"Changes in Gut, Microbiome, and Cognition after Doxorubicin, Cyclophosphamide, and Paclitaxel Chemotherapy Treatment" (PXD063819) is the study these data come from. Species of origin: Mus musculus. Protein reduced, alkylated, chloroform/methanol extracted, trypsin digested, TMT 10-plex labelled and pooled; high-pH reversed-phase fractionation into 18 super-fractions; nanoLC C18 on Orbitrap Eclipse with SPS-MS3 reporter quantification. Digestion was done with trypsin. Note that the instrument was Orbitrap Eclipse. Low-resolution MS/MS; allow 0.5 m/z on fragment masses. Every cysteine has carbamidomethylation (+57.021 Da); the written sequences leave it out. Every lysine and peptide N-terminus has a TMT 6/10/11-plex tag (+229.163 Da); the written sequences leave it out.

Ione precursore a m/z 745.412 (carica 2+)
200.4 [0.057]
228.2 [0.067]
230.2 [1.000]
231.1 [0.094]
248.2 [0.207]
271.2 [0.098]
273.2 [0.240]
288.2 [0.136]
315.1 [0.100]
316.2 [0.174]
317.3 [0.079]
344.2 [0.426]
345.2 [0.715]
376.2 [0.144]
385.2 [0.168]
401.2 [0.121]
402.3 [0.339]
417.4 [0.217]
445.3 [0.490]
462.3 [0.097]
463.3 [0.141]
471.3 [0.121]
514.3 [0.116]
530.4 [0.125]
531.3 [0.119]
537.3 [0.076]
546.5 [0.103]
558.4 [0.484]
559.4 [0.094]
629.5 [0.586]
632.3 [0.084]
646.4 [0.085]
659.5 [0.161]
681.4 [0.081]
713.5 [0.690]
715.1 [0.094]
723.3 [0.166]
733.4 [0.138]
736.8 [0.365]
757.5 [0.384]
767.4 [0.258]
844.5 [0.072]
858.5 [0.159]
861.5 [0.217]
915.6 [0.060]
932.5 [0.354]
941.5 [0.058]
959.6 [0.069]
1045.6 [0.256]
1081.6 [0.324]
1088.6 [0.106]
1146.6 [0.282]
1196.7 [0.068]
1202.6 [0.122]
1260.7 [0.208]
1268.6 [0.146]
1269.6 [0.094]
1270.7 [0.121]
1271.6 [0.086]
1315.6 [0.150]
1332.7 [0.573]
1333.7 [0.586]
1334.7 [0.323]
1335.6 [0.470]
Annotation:
ion	m/z
y2	288.2
y3	402.3
y4	531.3
y5	632.3
y6	733.4
y7	861.5
y8	932.5
y9	1045.6
y10	1146.6
b1	344.2
b2	445.3
b3	558.4
b4	629.5
b5	757.5
b6	858.5
b7	959.6
b8	1088.6
b9	1202.6
b10	1315.6
y2-NH3	271.2
y3-NH3	385.2
y7-NH3	844.5
y8-NH3	915.6
b7-H2O	941.5
a1	316.2
a2	417.4
a3	530.4
y4-NH3 or y9-H2O++	514.3
precursor-H2O++	736.8
b3 13C	559.4
Leading candidate: NTLAQTTENLR
P(correct): 99%
Not ruled out: none in contention
Modified residues: only the fixed ones
Calculated monoisotopic mass: 1488.8099 Da
Intensity explained: 45%
Bond coverage: 10 of 10
From protein: Desmoplakin (Dsp, E9Q557)
Stretches of unproven order: none